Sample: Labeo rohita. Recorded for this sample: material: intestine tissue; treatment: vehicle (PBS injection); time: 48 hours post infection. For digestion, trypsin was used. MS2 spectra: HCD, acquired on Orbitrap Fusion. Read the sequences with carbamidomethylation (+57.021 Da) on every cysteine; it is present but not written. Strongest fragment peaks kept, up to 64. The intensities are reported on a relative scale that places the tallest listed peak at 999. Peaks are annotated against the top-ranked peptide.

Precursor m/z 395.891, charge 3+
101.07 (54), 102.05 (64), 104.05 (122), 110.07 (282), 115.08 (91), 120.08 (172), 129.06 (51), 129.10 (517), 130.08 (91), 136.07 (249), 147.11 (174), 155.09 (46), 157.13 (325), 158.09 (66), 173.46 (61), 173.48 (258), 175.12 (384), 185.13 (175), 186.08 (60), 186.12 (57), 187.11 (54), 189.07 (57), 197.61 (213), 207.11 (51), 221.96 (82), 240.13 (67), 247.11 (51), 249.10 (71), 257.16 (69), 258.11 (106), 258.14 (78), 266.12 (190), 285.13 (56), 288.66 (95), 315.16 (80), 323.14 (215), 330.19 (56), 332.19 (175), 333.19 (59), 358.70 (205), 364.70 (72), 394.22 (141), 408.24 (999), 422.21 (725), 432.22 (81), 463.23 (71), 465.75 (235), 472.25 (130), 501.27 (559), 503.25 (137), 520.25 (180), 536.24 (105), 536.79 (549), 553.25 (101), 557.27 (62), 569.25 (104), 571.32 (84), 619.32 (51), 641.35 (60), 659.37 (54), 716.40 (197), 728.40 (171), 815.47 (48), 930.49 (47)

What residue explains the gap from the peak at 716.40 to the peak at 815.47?
The gap amounts to 99.07; the matching residue is valine (V) at residue mass 99.07.

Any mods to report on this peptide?
No, nothing to report.

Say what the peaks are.
102.05 imm E; 157.13 a2; 158.09 y1-NH3; 175.12 y1; 185.13 b2; 258.11 internal AAD; 330.19 y6++; 358.70 y7++; 408.24 y8++; 465.75 y9++; 501.27 y10++; 536.79 y11++; 659.37 y6; 716.40 y7; 815.47 y8; 930.49 y9

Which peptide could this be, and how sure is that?
LAADVGKGVAER
Confidence: 99%

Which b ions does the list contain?
b2.

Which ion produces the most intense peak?
The peak at m/z 408.24 is assigned to y8++, which represents the last 8 residues (VGKGVAER), charge 2+.

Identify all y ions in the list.
y1, y6, y7, y8, y9, y10 and y11.

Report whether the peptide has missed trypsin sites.
1 found, after K7.